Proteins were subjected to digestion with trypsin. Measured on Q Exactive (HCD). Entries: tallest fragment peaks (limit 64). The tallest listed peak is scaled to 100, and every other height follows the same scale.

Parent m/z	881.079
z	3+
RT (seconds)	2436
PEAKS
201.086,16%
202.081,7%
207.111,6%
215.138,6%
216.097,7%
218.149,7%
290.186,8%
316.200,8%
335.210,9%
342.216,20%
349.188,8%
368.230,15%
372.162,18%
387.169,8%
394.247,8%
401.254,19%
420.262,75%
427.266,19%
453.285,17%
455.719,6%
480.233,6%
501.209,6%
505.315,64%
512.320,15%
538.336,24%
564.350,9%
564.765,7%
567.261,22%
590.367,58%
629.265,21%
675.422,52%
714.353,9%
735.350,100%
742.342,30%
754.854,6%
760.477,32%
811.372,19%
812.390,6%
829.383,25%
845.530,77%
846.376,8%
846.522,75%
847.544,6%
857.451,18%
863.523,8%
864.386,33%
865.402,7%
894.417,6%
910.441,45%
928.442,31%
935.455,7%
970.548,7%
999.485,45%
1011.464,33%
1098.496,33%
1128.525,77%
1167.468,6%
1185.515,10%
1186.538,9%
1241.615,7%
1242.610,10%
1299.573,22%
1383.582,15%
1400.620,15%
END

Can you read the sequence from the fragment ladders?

Precursor: m/z 881.079; charge: 3+; neutral mass: 2640.215 Da.

y series, read from the C-terminus, starting from water plus a proton (19.018):
y2 218.149: +199.131 = a gap that fits A + K (order open)
y3 349.188: +131.039 = M
y4 480.233: +131.045 = M
y5 567.261: +87.028 = S
y7 735.350: +168.089 = a gap that fits A + P (order open)
y8 864.386: +129.036 = E
y9 1011.464: +147.078 = F
y10 1098.496: +87.032 = S
y11 1185.515: +87.019 = S
y12 1299.573: +114.058 = N
y13 1400.620: +101.047 = T
MH+ minus the last y ion: 1240.60 = residues not identified by this step

For the b series, read from the N-terminus and start from a proton (1.007):
b ion 372.162: +371.155 = residues not identified by this step
b ion 501.209: +129.047 = E
b ion 629.265: +128.056 = Q
b ion 742.342: +113.077 = L/I
b ion 829.383: +87.041 = S
b ion 928.442: +99.059 = V
b ion 999.485: +71.043 = A
b ion 1128.525: +129.040 = E
b ion 1241.615: +113.090 = L/I

Result: <gap 371.155>EQLSVAELTNSSFE<gap 168.089>SMM<gap 199.131>, incomplete where a mass is shown. L stands for leucine or isoleucine, which have the same mass.

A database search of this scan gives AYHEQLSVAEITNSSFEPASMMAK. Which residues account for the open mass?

AYH accounts for the 371.155 gap (calc. 371.159).
PA accounts for the 168.089 gap (calc. 168.090).
AK accounts for the 199.131 gap (calc. 199.132).
Its calculated mass is 2640.220 Da, and the precursor gives 2640.215.

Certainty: almost certain
Assigned peaks: {"y7": 735.350, "b10": 1128.525, "b8-H2O": 910.441, "b9": 999.485, "y9": 1011.464, "y8": 864.386, "y10": 1098.496, "b8": 928.442, "b6": 742.342, "b7": 829.383, "y12": 1299.573, "y5": 567.261, "b5": 629.265, "b7-H2O": 811.372, "b3": 372.162, "internal AE": 201.086, "y13": 1400.620, "y13-NH3": 1383.582, "y11": 1185.515, "b11 iso1": 1242.610, "a6": 714.353, "y8-H2O": 846.376, "y3": 349.188, "internal PASM": 387.169, "b11": 1241.615, "internal TN": 216.097, "b10 2+": 564.765, "y2": 218.149, "internal NS": 202.081, "y4": 480.233, "b8-H2O 2+": 455.719, "b4": 501.209, "internal IT": 215.138, "a2": 207.111}